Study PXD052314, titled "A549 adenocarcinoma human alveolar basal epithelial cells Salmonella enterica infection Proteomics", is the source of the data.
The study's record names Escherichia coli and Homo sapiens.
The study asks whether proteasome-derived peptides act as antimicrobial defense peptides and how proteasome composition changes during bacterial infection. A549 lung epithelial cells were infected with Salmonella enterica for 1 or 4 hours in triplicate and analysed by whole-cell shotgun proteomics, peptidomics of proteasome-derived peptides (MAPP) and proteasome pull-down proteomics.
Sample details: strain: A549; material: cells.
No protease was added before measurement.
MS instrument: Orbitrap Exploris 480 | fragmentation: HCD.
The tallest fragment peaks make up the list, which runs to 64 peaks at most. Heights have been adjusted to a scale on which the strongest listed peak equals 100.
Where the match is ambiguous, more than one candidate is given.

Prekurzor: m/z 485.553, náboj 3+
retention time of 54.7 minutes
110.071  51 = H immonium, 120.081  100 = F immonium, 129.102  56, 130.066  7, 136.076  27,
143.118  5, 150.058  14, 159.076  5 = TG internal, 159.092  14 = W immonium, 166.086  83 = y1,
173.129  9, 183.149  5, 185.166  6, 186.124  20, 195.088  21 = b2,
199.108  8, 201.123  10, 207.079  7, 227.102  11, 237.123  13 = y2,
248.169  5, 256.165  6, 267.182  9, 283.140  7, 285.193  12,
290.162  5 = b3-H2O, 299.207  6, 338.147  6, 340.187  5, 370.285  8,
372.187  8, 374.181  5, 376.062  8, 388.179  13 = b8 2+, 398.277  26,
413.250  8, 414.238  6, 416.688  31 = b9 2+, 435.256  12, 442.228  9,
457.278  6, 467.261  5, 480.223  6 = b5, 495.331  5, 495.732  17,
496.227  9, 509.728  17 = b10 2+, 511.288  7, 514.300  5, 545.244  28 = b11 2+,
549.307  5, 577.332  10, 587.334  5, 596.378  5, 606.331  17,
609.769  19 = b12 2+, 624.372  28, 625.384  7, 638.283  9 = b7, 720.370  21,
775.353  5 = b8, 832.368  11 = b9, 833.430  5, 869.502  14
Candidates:
* HGLGDTGHGWAEAF: 99%
PTMs: none; Chemical formula: C65H87N19O20; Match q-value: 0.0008; Source protein: Acyl-protein thioesterase 1 (LYPLA1, O75608); Position in protein: 28-41; Species: Homo sapiens; Measured neutral mass: 1453.637 Da
Probable co-eluting peptide: GKVIPELNGKLTGM/3 at m/z 486.28, with y1 150.058, b2 186.124, y2 207.079, b3 285.193, b4 398.277, b5 495.331, y5 549.307, y6 606.331, b6 624.372, y7 720.370